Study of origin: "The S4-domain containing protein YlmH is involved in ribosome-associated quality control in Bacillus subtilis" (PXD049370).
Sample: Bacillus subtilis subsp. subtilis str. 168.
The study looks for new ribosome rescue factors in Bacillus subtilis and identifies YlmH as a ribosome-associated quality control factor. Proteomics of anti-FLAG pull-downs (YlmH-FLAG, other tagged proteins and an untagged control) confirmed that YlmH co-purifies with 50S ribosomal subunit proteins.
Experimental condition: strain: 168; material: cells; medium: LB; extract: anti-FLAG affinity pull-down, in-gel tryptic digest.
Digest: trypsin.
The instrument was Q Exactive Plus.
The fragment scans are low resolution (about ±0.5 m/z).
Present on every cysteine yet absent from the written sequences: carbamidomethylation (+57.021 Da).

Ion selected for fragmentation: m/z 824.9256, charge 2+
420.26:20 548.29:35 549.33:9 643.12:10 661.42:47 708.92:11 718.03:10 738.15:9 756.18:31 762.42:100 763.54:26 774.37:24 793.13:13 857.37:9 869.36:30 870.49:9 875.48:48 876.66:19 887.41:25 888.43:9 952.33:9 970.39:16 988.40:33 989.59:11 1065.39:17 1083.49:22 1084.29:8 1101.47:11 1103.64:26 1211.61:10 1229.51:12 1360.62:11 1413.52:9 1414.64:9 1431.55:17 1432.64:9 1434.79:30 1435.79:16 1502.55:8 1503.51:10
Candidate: TLSDEDLLTLQMAAK - 99%
Modifications: none
Elemental formula: C70H121N17O26S
Calculated mass: 1647.8389 Da
Error: -1.4 ppm
Bonds covered: 9 of 14
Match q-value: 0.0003
Protein: DNA-binding transcriptional activator AdeR (adeR, P71073)
Position in protein: 135-149
Neutral mass: 1647.837 Da
Labelled peaks: 762.42 y7, 875.48 y8, 661.42 y6, 548.29 y5, 988.40 b9 or y9, 1434.79 y13, 869.36 b8-H2O, 763.54 y7 13C, 1103.64 y10, 887.41 b8, 774.37 b7, 1083.49 b10-H2O, 420.26 y4, 876.66 y8 13C, 1431.55 b13, 1435.79 y13 13C, 970.39 b9-H2O, 1229.51 b11, 708.92 y13-H2O^2, 1101.47 b10, 1360.62 b12, 1211.61 b11-H2O, 718.03 y13^2, 1414.64 b13-NH3, 888.43 b8 13C, 1432.64 b13 13C, 549.33 y5 13C, 870.49 b8-H2O 13C